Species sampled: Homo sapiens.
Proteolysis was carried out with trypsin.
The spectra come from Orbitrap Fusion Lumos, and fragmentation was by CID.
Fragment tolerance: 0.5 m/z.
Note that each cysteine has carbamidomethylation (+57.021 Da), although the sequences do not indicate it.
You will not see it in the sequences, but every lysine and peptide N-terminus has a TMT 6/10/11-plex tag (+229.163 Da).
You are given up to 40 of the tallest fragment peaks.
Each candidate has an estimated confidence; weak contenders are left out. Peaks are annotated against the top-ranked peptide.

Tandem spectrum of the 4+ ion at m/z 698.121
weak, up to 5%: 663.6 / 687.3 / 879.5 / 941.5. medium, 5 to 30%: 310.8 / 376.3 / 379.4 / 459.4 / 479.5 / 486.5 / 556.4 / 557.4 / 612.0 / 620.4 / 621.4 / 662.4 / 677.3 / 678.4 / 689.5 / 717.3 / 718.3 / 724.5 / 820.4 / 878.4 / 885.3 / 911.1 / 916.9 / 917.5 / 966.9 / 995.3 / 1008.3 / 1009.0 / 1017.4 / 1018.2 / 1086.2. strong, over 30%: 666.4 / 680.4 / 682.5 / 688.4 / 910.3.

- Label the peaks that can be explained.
  376.3: y1, 620.4: y3, 310.8: y3++, 379.4: y4++, 486.5: y6++, 820.4: y13++, 612.0: y15+++, 995.3: y16++, 459.4: b3, 688.4: b5, 479.5: b7++, 717.3: b12++, 910.3: b16++, 966.9: b17++, 1017.4: b18++, 556.4: b4-NH3, 1008.3: b18-H2O++, 557.4: b4-NH3 13C, 621.4: y3 13C, 689.5: b5 13C

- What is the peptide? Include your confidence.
  ATGNDLRPPPPSPSSDLTHPM[+15.9949]K, probability 0.99

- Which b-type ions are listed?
  b3, b5, b7, b12, b16, b17 and b18.

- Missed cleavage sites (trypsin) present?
  No missed sites.

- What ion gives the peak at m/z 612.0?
  m/z 612.0, ion y15+++, the last 15 residues (PPPPSPSSDLTHPMK), charge 3+.

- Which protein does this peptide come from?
  Ubiquitin carboxyl-terminal hydrolase 36 (USP36, Q9P275), residues 702 to 723.